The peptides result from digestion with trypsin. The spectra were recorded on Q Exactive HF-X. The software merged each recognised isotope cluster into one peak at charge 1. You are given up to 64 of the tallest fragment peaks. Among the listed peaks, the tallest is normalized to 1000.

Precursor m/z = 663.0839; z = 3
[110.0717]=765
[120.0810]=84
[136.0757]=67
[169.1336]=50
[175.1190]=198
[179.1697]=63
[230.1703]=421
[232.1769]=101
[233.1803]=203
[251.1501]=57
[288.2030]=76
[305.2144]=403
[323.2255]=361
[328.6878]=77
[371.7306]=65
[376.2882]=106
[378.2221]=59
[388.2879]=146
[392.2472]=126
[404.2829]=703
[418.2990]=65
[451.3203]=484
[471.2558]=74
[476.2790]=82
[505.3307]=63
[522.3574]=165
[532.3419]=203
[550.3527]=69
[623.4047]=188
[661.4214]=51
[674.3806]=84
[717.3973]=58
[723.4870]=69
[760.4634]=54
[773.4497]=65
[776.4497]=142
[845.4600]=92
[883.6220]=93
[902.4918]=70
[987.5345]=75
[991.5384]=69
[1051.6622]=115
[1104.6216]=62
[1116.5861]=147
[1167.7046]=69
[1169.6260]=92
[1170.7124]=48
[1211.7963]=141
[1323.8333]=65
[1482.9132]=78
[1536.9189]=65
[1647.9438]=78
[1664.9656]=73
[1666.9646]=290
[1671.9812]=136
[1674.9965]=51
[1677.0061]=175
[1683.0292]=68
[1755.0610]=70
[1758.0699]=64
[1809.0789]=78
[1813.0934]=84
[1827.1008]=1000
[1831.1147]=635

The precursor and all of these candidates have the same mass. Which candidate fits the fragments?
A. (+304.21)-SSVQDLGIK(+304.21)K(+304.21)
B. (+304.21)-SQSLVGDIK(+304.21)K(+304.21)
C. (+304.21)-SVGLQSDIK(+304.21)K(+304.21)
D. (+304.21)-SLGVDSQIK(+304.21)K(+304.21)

D ((+304.21)-SLGVDSQIK(+304.21)K(+304.21)). b and y ions matched: 6 for A, 6 for B, 7 for C and 11 for D.

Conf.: confident
Assignments:
305.2144: whole tag
392.2472: b1
451.3203: y1
505.3307: b2
661.4214: b4
776.4497: b5
883.6220: y2
991.5384: b7
1104.6216: b8
1211.7963: y5
1482.9132: y8
1536.9189: b9